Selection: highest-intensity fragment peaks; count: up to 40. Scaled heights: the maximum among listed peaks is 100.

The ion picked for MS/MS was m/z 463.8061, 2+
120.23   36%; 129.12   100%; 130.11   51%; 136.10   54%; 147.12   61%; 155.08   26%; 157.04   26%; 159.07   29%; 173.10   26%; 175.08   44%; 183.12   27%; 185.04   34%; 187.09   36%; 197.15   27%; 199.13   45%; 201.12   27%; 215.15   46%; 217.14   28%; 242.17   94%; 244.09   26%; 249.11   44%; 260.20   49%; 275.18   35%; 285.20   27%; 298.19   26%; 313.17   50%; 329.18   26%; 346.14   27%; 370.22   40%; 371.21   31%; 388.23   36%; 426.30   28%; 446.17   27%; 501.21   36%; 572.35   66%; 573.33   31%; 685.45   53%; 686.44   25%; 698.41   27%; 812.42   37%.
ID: unknown
Observed mass: 925.598 Da

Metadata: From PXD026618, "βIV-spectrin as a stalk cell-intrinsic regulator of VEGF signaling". The sample was taken from Mus musculus. Cell lysates in-gel digested with trypsin or in-solution digested with sequential TiO2/Fe-NTA phosphopeptide enrichment (n=3 per group); nanoLC-ESI-MS/MS positive mode on Orbitrap Fusion Lumos; Mascot/Scaffold search, Progenesis label-free quantification. Recorded for this sample: material: endothelial cells. The mass spectrometer was Orbitrap Fusion Lumos. Fragment m/z values are accurate only to about 0.5.